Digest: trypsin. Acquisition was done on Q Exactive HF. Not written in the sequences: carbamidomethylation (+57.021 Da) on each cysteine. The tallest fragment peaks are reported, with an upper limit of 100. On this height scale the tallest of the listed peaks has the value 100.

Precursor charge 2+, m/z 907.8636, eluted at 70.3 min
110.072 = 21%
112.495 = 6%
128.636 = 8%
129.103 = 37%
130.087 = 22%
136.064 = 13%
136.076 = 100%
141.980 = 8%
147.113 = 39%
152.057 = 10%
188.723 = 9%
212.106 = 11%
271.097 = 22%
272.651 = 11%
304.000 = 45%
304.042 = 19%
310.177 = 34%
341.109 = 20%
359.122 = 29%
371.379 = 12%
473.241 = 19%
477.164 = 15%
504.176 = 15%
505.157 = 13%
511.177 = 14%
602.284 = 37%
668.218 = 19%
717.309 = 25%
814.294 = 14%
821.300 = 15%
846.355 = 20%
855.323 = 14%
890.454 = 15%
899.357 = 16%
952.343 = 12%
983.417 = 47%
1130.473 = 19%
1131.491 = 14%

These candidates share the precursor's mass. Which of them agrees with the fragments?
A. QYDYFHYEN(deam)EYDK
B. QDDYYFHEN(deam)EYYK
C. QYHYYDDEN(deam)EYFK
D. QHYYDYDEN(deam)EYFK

The answer is B, QDDYYFHEN(deam)EYYK.

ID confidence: confident
Annotation: [(110.072, "Imm-H"), (129.103, "y1-18"), (130.087, "y1-17"), (136.076, "Imm-Y"), (147.113, "y1"), (310.177, "y2"), (341.109, "b3-18"), (359.122, "b3"), (473.241, "y3"), (504.176, "b4-18"), (505.157, "b4-17"), (511.177, "internal HEN(deam)E"), (602.284, "y4"), (668.218, "b5-17"), (717.309, "y5"), (846.355, "y6"), (899.357, "prec-17^2"), (952.343, "b7-17"), (983.417, "y7"), (1130.473, "y8")]